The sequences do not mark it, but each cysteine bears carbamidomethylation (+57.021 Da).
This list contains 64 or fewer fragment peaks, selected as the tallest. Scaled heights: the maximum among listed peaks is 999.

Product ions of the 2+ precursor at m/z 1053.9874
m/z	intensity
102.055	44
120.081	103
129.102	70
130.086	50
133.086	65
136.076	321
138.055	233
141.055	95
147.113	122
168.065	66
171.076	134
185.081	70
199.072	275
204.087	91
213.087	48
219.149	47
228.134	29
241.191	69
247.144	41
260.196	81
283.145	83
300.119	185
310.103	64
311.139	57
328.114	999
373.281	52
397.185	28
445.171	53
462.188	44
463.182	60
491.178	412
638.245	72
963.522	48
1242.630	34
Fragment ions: 147.113: y1 | 260.196: y2 | 373.281: y3 | 963.522: y9 | 199.072: b2 | 328.114: b3 | 491.178: b4 | 638.245: b5 | 129.102: y1-18 | 130.086: y1-17 | 310.103: b3-18 | 171.076: a2 | 300.119: a3 | 463.182: a4 | 219.149: int(FV-28) | 228.134: int(NI) | 247.144: int(FV) | 283.145: int(YF-28) | 311.139: int(YF) | 102.055: immonium E | 120.081: immonium F | 136.076: immonium Y
Peptide: (+26)-DGEYFVEYDGGNTFNILK (confidence 40%)

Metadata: Biological source: Rattus norvegicus. The sample: method: nanoLC-MS/MS, data-dependent acquisition, label-free. Peptides were generated by digestion with trypsin.